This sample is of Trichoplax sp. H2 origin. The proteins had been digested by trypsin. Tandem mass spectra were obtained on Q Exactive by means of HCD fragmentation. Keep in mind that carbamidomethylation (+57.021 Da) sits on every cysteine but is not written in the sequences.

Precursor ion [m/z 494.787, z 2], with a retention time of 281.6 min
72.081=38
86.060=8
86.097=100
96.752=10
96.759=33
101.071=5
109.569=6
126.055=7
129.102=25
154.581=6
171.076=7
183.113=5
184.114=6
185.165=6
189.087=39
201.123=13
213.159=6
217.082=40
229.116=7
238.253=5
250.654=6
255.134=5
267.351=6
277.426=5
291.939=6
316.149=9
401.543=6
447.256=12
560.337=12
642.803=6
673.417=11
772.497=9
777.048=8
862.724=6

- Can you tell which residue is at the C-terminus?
  Lysine, K.

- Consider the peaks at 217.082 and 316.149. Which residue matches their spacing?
  The residue matching the gap of 99.067 is valine (V), residue mass 99.068.

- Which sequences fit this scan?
  SEVLLTQAK, probability 99%

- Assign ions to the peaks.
  447.256: y_4; 560.337: y_5; 673.417: y_6; 772.497: y_7; 217.082: b_2; 316.149: b_3; 129.102: y_1-H2O; 201.123: y_2-NH3; 189.087: a_2; 185.165: internal VL-CO; 213.159: internal VL; 229.116: internal EV; 72.081: imm. V; 86.097: imm. L/I; 101.071: imm. Q

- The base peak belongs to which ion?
  m/z 86.097 is assigned as imm. L/I, that is, the immonium ion of leucine or isoleucine.

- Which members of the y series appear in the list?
  y4, y5, y6 and y7.

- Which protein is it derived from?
  VHS domain-containing protein (TRIADDRAFT_52898, B3RMR6, Trichoplax adhaerens), residues 322 to 330.

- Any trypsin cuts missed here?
  Missed sites: 0.